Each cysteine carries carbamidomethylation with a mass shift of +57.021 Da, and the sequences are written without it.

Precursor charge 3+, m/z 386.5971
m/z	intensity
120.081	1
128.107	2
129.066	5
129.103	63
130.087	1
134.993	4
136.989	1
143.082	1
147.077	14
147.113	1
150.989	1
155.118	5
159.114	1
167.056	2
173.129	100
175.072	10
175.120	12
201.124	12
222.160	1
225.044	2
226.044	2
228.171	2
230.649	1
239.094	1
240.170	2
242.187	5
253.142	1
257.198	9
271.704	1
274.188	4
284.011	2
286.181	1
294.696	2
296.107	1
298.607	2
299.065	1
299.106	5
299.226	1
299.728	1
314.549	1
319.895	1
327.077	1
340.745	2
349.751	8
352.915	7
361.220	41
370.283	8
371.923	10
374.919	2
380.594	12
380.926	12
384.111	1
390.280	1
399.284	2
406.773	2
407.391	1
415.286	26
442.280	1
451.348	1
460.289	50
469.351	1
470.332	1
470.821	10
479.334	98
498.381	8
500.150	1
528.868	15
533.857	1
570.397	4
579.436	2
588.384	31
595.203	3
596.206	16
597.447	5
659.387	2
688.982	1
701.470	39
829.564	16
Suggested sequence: TVKKIKVSVR 0.99
PTMs: none
Theoretical neutral mass: 1156.7656 Da
Protein match: Beta-arrestin-2 (ARRB2, P32121)
Residues: 228-237
Species: Homo sapiens
Order not fixed by the main ion series: none
Fragment assignments: y1+ (175.12) | y2+ (274.19) | y3+ (361.22) | y4+ (460.29) | y4++ (230.65) | y5+ (588.38) | y5++ (294.70) | y6+ (701.47) | y7+ (829.56) | y7++ (415.29) | y8++ (479.33) | y9++ (528.87) | y9+++ (352.92) | b2+ (201.12) | b5+ (570.40) | b6++ (349.75) | b7++ (399.28) | y4-H2O+ (442.28) | y5-NH3++ (286.18) | y7-NH3++ (406.77) | y8-H2O++ (470.33) | y8-NH3++ (470.82) | b6-H2O++ (340.75) | b7-H2O++ (390.28) | a2+ (173.13) | parent-H2O+++ (380.59) | int. VK (228.17) | int. KI (242.19) | int. KK (257.20) | int. KKI (370.28) | int. VKKI (469.35) | int. KKIK (498.38) | parent-H2O+++ isotope (380.93)

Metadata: Sample organism: Homo sapiens. Peptides were generated by digestion with trypsin. These are HCD spectra.